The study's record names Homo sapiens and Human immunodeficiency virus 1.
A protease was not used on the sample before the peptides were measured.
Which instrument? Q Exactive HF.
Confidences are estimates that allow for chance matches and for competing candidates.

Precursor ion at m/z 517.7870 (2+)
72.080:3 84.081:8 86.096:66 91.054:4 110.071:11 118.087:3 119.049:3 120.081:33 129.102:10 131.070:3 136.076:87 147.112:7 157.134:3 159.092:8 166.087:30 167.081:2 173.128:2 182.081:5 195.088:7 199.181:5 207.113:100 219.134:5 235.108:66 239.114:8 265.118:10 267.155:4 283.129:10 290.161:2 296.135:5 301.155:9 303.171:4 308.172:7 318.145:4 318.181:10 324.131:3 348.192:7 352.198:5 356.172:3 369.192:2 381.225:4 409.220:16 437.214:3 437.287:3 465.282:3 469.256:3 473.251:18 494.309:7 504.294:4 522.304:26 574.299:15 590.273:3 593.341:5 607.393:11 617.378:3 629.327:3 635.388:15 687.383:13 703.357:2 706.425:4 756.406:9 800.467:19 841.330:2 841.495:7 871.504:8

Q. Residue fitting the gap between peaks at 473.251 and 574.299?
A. The match is threonine (T): gap 101.048, residue mass 101.048.

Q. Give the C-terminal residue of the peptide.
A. Phenylalanine (F)

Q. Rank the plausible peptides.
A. YAILTHGIF
Est. probability: 0.99

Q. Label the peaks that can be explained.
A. y1 (166.09), y4 (473.25), y5 (574.30), y6 (687.38), y7 (800.47), y8 (871.50), b2 (235.11), b3 (348.19), b7 (756.41), y3-H2O (318.18), a2 (207.11), int HG (195.09), int TH (239.11), int THG (296.14), int HGI (308.17), int LTH (352.20), int LTHG (409.22), int ILTH (465.28), L/I immonium (86.10), H immonium (110.07), F immonium (120.08), Y immonium (136.08)